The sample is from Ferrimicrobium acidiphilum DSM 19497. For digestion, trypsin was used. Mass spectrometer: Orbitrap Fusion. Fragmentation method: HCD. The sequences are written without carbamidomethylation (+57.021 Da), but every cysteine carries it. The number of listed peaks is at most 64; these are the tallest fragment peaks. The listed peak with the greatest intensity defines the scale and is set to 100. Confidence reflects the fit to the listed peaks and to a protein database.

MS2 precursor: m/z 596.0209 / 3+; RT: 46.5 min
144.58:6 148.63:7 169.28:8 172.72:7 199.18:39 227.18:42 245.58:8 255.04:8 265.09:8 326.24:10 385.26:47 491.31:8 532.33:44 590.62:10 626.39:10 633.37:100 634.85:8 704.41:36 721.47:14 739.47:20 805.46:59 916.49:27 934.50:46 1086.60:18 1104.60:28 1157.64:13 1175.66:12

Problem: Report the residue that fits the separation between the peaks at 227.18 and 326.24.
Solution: The gap is 99.06, which matches valine (V), residue mass 99.07.

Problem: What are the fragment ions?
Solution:
mz,ion
633.37,y5
805.46,y7
385.26,y3
934.50,y8
532.33,y4
227.18,b2
199.18,a2
704.41,y6
1104.60,y10
916.49,y8-H2O
739.47,b8
1086.60,y10-H2O
721.47,b8-H2O
1157.64,y11-H2O
1175.66,y11
326.24,b3

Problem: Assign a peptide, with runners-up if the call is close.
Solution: LLVATLAGIETATFPLR
ID confidence: confident, 99%